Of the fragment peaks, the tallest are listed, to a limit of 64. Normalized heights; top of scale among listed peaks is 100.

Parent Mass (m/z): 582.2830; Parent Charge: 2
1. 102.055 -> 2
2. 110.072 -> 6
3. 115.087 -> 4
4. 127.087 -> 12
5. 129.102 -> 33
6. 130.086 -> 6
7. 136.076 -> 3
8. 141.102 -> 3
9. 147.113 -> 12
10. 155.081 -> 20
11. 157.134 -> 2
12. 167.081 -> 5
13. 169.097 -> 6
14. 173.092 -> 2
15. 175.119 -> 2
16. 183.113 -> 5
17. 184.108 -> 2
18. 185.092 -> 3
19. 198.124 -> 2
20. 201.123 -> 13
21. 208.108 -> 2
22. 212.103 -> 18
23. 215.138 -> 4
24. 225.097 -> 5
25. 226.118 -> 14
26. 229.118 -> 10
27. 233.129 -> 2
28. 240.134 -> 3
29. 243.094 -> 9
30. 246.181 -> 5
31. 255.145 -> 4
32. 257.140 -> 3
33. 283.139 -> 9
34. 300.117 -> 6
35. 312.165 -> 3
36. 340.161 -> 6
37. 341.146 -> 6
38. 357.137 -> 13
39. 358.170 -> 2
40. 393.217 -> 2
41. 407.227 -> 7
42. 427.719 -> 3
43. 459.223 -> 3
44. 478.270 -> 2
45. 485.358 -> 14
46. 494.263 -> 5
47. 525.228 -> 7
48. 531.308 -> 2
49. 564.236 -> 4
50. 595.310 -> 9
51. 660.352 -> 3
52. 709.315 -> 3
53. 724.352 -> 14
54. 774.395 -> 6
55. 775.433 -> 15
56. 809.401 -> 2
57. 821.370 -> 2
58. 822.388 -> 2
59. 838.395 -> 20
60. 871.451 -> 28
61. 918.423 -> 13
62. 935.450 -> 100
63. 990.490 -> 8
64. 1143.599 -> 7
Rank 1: IDPNETTM[+15.9949]VK, confident
Calculated monoisotopic mass: 1162.5540 Da | Precursor error: -2.2 ppm | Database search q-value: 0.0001 | Protein's organism: Danio rerio | Measured neutral mass: 1162.551 Da
Ion assignments: {"147.11": "y1+", "246.18": "y2+", "393.22": "y3+", "494.26": "y4+", "595.31": "y5+", "724.35": "y6+", "838.40": "y7+", "935.45": "y8+", "229.12": "b2+", "129.10": "y1-H2O+", "130.09": "y1-NH3+", "660.35": "y6-CH4SO+", "774.40": "y7-CH4SO+", "821.37": "y7-NH3+", "871.45": "y8-CH4SO+", "918.42": "y8-NH3+", "459.22": "y8-H2O++", "201.12": "a2+", "341.15": "PNE internal", "102.06": "E immonium"}

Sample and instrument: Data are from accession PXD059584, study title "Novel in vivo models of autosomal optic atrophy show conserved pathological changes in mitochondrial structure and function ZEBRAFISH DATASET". Organism(s): Danio rerio. Sample details: material: larval heads. Digested with trypsin. MS instrument: Q Exactive. Charge deconvolution was applied to those fragments whose charge was readable.